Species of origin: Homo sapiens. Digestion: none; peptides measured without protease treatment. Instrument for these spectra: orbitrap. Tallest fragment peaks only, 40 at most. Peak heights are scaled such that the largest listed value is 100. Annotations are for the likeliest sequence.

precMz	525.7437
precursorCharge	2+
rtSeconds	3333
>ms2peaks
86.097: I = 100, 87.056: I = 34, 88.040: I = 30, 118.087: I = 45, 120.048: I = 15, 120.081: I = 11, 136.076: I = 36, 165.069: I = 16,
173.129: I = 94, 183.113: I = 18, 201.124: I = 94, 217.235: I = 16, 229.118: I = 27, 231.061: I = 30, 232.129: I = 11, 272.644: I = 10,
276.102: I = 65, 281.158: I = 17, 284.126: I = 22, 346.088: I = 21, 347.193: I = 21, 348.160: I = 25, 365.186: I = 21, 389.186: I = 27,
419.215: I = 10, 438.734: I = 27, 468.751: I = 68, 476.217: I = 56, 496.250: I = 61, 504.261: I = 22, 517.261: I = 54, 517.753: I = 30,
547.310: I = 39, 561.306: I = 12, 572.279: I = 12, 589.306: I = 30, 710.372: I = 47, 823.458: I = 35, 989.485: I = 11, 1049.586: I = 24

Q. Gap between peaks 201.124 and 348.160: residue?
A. The step is 147.036; methionine (M) with oxidation has residue mass 147.035 and matches it.

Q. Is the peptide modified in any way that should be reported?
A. Modified: yes (oxidation on M3).

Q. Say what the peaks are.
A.
86.10: imm L/I
87.06: imm N
88.04: imm D
118.09: y1
173.13: a2
183.11: b2-H2O
201.12: b2
232.13: y2
348.16: b3
389.19: int LM[+15.9949]Q
476.22: b4
561.31: a5
572.28: b5-NH3
589.31: b5

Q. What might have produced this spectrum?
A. SLM[+15.9949]QIDDNV
Confidence: 99%
Likely interfering peptide: EVLYSIAEK/2 at m/z 526.29, with b2 229.12, y3 347.19, y5 547.31, y6 710.37, y7 823.46